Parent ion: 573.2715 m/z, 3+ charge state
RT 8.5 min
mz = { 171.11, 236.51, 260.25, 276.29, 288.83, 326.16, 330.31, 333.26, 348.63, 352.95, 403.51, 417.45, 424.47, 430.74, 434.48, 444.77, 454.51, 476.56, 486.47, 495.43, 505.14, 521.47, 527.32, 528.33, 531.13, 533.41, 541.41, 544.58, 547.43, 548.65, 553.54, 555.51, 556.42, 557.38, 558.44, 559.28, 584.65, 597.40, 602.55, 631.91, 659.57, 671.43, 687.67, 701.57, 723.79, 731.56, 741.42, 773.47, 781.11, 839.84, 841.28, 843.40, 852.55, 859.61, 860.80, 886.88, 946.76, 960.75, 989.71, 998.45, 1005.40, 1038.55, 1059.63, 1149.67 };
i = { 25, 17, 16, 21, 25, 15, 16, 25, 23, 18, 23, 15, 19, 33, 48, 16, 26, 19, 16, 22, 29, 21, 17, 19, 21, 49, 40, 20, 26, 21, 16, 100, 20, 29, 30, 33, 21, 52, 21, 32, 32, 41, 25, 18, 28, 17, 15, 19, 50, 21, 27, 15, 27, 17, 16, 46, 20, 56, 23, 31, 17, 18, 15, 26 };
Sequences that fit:
1. RSENATVTQC(cam)HTGTR (strong, 95%)
PTMs: carbamidomethylation on C10; Elemental formula: C66H112N26O26S; Intensity explained: 21%; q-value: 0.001; Protein's organism: Streptomyces lividans; Observed mass: 1716.793 Da; Residues the ladder does not order: R1-A5, T8-Q9, C10-H11, T14-R15
Fragment matches: y2 = 276.29; y3 = 333.26; y4-NH3 = 417.45; y4 = 434.48; y9-H2O^2 or y14^3 = 521.47; b5-NH3 = 541.41; y5-H2O = 553.54; b5 = 558.44; b6 = 659.57; y6 = 731.56; y7 or b8 = 859.61; y8 = 960.75; y9 = 1059.63

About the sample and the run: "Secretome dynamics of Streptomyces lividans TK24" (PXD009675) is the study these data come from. Species: Streptomyces lividans TK24. Digestion enzyme: trypsin. Fragmentation | CID. The fragment scans are low resolution (about ±0.5 m/z).